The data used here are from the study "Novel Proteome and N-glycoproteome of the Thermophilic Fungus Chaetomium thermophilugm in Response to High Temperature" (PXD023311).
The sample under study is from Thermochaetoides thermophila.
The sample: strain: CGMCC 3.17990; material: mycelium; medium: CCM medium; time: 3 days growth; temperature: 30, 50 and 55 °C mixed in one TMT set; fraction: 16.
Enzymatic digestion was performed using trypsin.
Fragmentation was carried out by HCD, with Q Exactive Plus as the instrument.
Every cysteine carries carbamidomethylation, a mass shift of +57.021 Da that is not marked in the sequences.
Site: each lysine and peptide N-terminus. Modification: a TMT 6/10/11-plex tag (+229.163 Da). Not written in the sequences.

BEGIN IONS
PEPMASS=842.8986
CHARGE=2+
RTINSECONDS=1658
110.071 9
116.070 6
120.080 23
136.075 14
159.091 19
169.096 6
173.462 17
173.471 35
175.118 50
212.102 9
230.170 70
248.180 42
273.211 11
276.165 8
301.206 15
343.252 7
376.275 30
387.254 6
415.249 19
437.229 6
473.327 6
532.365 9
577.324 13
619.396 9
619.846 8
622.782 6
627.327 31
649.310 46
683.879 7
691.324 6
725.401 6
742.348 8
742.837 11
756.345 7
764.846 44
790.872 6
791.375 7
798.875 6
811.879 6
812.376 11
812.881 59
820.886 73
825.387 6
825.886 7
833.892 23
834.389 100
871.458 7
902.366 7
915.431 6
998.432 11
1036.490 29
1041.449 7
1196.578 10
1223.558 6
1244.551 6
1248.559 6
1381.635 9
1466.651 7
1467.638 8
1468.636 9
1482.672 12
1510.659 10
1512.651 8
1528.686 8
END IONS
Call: ANPDYFYTWTR, carrying a sodium ion in place of a proton (+21.982 Da) at an undetermined site, 0.90
Organism: Chaetomium thermophilum | Measured neutral mass: 1683.783 Da
Identified fragments:
| m/z | ion |
|---|---|
| 175.118 | y1 |
| 276.165 | y2 |
| 1036.490 | y7 |
| 301.206 | b1 |
| 415.249 | b2 |
| 649.310 | b4 |
| 812.376 | b5 |
| 1223.558 | b8 |
| 1510.659 | b10 |
| 273.211 | a1 |
| 387.254 | a2 |
| 833.892 | prec-H2O^2 |
| 834.389 | prec-NH3^2 |
| 120.080 | F immonium |
| 136.075 | Y immonium |
| 159.091 | W immonium |
| 230.170 | cleaved tag |